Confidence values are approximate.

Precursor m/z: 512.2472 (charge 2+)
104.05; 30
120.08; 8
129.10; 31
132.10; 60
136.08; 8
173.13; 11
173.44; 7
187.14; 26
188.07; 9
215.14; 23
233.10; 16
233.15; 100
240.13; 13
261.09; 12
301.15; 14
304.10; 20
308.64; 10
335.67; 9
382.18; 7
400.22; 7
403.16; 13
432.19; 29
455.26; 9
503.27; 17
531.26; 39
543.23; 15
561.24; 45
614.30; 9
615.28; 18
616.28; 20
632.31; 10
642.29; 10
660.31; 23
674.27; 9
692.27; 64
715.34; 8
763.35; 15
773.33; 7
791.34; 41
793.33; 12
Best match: MEKGDMVTL (firm)
Modifications: none | Chemical formula: C42H74N10O15S2 | Backbone bonds with an ion: 5 of 8 | Taxon: Homo sapiens | Observed mass: 1022.480 Da
Explained peaks: 104.05: Imm-M | 132.10: y1+ | 215.14: y2-H2O+ | 233.10: a2+ | 233.15: y2+ | 261.09: b2+ | 301.15: int(KGD) | 304.10: int(GDM) | 403.16: int(GDMV) | 432.19: int(KGDM) | 543.23: b5-H2O+ | 561.24: b5+ | 674.27: b6-H2O+ | 692.27: b6+ | 763.35: a7+ | 773.33: b7-H2O+ | 791.34: b7+

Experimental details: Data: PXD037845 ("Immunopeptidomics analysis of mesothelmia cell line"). Source organism: Homo sapiens. Protease: none. The instrument in this experiment was Orbitrap Fusion.